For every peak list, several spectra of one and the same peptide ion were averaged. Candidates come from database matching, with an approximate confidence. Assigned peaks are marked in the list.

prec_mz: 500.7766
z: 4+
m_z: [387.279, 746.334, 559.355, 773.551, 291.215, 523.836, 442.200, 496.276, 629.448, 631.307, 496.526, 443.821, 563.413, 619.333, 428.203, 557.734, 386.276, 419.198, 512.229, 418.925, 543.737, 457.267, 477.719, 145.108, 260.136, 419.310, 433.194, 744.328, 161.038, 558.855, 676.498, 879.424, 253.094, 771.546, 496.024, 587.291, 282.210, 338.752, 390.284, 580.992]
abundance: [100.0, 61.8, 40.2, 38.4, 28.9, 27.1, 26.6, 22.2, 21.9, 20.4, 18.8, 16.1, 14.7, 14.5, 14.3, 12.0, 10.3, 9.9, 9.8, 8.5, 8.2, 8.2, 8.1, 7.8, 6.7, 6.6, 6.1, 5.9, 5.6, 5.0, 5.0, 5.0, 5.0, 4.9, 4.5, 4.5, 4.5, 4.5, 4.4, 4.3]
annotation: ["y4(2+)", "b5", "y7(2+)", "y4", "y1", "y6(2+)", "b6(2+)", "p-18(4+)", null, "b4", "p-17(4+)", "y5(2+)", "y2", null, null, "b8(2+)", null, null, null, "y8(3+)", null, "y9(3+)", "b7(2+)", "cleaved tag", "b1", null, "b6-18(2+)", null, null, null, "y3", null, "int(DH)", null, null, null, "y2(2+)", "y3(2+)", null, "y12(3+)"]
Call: (itraq4)-DLEEDHAC(cam)IPIK(itraq4)K(itraq4), 0.99
Modifications: an iTRAQ 4-plex tag on the N-terminus, carbamidomethylation on C8, an iTRAQ 4-plex tag on K12 and an iTRAQ 4-plex tag on K13
Formula: C79[13C]9H146N21[15N]3O26S
Intensity explained: 79%
Bonds covered: 10 of 12
Residues whose order the peaks leave open: L2-E4

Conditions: Sampled organism(s): Plasmodium falciparum. How were the ions fragmented? By HCD.